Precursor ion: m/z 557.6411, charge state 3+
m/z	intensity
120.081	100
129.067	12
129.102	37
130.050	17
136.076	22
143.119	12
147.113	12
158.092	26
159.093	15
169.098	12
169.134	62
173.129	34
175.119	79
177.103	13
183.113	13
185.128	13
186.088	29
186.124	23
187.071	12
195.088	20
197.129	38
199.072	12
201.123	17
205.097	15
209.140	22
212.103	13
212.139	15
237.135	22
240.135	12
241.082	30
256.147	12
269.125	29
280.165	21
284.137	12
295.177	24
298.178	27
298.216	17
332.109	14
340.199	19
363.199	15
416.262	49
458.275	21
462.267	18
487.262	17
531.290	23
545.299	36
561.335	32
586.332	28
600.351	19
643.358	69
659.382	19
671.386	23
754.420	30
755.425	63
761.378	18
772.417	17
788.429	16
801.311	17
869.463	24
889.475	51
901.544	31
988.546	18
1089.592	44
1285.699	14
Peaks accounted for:
b1: 129.07
a2: 158.09
y1: 175.12
b2: 186.09
b3-H2O: 269.13
int TVP-H2O: 280.17
int TVP: 298.18
y4: 416.26
y13³⁺: 462.27
y5: 531.29
y10²⁺: 545.30
y12²⁺: 643.36
y6: 659.38
y7: 788.43
y8: 889.48
y9: 988.55
y10: 1089.59
First choice: (+57.02)-AGTVPVTVTEKDGALR [likely, 75%]

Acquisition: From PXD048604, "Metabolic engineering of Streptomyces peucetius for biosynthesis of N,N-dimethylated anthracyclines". The sample originates from Streptomyces peucetius subsp. caesius. Proteins were cut into peptides with trypsin. Instrument: Q Exactive HF (fragmentation by HCD).